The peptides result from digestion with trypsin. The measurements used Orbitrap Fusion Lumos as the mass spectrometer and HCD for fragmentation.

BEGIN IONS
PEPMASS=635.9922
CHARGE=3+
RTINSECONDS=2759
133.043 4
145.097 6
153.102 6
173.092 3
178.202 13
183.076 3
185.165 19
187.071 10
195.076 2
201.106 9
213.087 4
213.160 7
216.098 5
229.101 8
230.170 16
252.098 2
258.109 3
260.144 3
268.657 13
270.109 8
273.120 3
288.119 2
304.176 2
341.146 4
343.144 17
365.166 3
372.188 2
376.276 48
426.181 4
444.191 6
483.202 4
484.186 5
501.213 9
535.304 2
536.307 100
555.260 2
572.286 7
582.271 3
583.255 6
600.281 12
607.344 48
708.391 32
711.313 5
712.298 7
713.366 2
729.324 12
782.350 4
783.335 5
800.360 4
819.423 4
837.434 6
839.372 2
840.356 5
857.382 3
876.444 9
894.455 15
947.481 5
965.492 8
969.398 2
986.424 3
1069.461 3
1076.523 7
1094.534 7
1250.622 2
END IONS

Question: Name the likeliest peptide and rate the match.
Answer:
1) VLPMNTGVEAGETAC[Carbamidomethyl]K[TMT6plex], confident, 99%

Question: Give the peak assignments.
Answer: 536.307: y2, 607.344: y3, 376.276: y1, 708.391: y4, 185.165: a2, 343.144: PMN internal, 230.170: tag ion, 894.455: y6, 268.657: y2²⁺, 600.281: PMNTGV internal, 187.071: GE internal, 201.106: PM-CO internal, 876.444: y6-H2O, 501.213: PMNTG internal, 965.492: y7, 229.101: PM internal, 270.109: GET-H2O internal, 1076.523: y8-H2O, 1094.534: y8, 213.160: b2, 145.097: TA-CO internal, 444.191: PMNT internal, 837.434: y5, 947.481: y7-H2O, 216.098: NT internal, 133.043: imm C(cam), 819.423: y5-H2O, 173.092: TA internal, 273.120: NTG internal, 260.144: y2-NH3²⁺, 258.109: EAG internal, 288.119: GET internal, 372.188: NTGV internal, 713.366: b7, 304.176: y3²⁺, 1250.622: y10